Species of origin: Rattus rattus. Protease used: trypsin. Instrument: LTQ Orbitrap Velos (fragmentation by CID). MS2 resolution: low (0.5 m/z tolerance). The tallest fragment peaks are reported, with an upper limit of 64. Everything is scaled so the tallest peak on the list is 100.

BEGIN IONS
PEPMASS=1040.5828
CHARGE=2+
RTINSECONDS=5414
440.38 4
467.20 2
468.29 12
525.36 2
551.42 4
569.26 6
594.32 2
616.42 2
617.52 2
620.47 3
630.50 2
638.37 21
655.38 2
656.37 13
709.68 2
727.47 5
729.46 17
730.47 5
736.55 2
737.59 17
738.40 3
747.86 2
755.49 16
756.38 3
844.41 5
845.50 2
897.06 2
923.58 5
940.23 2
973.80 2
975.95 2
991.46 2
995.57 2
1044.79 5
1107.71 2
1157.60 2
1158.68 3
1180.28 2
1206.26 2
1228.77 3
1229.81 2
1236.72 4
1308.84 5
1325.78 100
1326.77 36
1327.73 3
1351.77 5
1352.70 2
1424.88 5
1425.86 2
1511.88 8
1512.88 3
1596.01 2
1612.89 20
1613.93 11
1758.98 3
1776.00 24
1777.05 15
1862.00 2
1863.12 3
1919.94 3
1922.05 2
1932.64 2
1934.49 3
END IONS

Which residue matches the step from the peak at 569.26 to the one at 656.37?
The gap comes to 87.11. The residue that fits is serine (S), residue mass 87.03.

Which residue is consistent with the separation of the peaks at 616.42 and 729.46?
The gap is 113.04, which matches leucine or isoleucine (L/I), residue mass 113.08.

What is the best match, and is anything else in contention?
(itraq8)-YTSVPALAEDILQLSR - almost certain, 99%

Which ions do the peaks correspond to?
y5 (616.42) | y6 (729.46) | y7 (844.41) | y10 (1157.60) | y11 (1228.77) | y12 (1325.78) | y13 (1424.88) | y14 (1511.88) | y15 (1612.89) | b1 (468.29) | b2 (569.26) | b3 (656.37) | b4 (755.49) | b6 (923.58) | b8 (1107.71) | b9 (1236.72) | b10 (1351.77) | y12-NH3 (1308.84) | y15-NH3 (1596.01) | b2-H2O (551.42) | b3-H2O (638.37) | b4-H2O (737.59) | a1 (440.38) | a4 (727.47) | y6 M+1 (730.47) | b4 M+1 (756.38) | y7 M+1 (845.50) | y11 M+1 (1229.81) | y12 M+1 (1326.77) | b10 M+1 (1352.70) | y13 M+1 (1425.86) | y14 M+1 (1512.88) | y15 M+1 (1613.93)

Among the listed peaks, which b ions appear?
b1, b2, b3, b4, b6, b8, b9 and b10.

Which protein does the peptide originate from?
Mitoguardin 2 (Miga2, A6JTY1, Rattus norvegicus), residues 543 to 558.

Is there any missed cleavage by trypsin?
No missed cleavages.